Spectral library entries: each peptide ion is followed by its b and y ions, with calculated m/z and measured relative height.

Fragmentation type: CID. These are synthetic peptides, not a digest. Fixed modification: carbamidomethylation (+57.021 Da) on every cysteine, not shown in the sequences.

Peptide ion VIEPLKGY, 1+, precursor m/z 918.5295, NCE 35
342.202 <1.0> b3
367.198 <19.0> y3
439.255 <4.0> b4
480.282 <2.0> y4
552.339 <14.0> b5
577.334 <100.0> y5
680.434 <14.0> b6
706.377 <11.0> y6
737.456 <51.0> b7
819.461 <1.0> y7

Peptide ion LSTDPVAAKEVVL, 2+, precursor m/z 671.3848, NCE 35
201.123 <2.0> b2
231.170 <14.0> y2
417.198 <23.0> b4
459.281 <1.0> y4
463.289 <6.0> y9 2+
506.769 <4.0> b10 2+
514.251 <2.0> b5
520.803 <1.0> y10 2+
556.303 <42.0> b11 2+
571.327 <8.0> y11 2+
587.376 <34.0> y5
605.838 <100.0> b12 2+
613.319 <23.0> b6
614.843 <8.0> y12 2+
658.413 <10.0> y6
684.356 <19.0> b7
729.451 <12.0> y7
755.393 <37.0> b8
828.519 <3.0> y8
883.488 <4.0> b9
925.572 <50.0> y9
1012.531 <7.0> b10
1040.599 <6.0> y10
1111.599 <73.0> b11
1141.646 <5.0> y11
1210.668 <8.0> b12

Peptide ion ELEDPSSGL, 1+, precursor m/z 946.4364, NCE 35
276.155 <2.0> y3
363.187 <3.0> y4
460.240 <100.0> y5
487.203 <4.0> b4
575.267 <45.0> y6
584.256 <2.0> b5
671.288 <12.0> b6
704.310 <19.0> y7
758.320 <65.0> b7
815.342 <52.0> b8
817.394 <3.0> y8

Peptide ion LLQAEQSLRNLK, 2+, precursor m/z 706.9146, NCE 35
227.175 <15.3> b2
260.197 <6.1> y2
355.234 <23.5> b3
374.240 <17.3> y3
426.271 <13.3> b4
429.761 <1.0> y7 2+
494.283 <4.1> y8 2+
520.298 <37.7> b9 2+
529.801 <10.2> y9 2+
530.341 <40.8> y4
555.314 <17.3> b5
577.320 <44.9> b10 2+
593.831 <100.0> y10 2+
633.862 <15.3> b11 2+
643.425 <24.5> y5
650.373 <57.1> y11 2+
683.372 <11.2> b6
730.457 <52.1> y6
770.404 <7.1> b7
858.516 <74.5> y7
883.488 <4.1> b8
987.558 <53.1> y8
1039.589 <40.8> b9
1058.595 <78.6> y9
1153.632 <31.6> b10
1186.654 <26.5> y10
1266.716 <53.1> b11

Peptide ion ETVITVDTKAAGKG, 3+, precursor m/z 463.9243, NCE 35
266.166 <2.0> y6 2+
316.690 <3.0> y7 2+
332.193 <2.0> y4
374.203 <10.0> y8 2+
403.230 <5.0> y5
423.738 <18.0> y9 2+
474.261 <100.0> y10 2+
530.803 <13.0> y11 2+
531.325 <9.0> y6
580.338 <5.0> y12 2+
630.862 <18.0> y13 2+
632.373 <5.0> y7
747.400 <2.0> y8